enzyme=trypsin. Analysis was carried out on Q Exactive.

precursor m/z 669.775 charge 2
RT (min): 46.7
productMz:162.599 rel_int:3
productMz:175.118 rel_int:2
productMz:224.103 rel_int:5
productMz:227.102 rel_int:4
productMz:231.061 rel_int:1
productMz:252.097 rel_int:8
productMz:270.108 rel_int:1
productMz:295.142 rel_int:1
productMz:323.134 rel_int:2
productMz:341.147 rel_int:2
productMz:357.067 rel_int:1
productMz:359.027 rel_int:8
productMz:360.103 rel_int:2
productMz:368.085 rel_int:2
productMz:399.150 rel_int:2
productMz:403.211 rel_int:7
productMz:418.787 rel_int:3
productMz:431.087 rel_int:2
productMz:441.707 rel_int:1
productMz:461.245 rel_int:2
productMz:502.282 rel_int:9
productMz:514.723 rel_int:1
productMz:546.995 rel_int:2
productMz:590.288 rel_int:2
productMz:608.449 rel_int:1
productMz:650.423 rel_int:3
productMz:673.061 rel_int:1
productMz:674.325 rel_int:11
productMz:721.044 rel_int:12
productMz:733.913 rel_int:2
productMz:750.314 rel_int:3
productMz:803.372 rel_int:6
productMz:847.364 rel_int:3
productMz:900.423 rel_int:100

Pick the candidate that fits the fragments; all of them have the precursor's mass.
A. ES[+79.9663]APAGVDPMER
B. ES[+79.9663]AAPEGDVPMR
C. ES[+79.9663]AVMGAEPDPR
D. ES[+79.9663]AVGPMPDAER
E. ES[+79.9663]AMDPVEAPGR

Candidate B, ES[+79.9663]AAPEGDVPMR.

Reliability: 0.99
Labelled peaks:
| m/z | ion |
|---|---|
| 175.118 | y1+ |
| 403.211 | y3+ |
| 502.282 | y4+ |
| 674.325 | y6+ |
| 803.372 | y7+ |
| 900.423 | y8+ |
| 368.085 | b3+ |
| 441.707 | y8-H2O++ |
| 270.108 | b3-H3PO4+ |
| 341.147 | b4-H3PO4+ |
| 227.102 | int PE |
| 399.150 | int PEGD |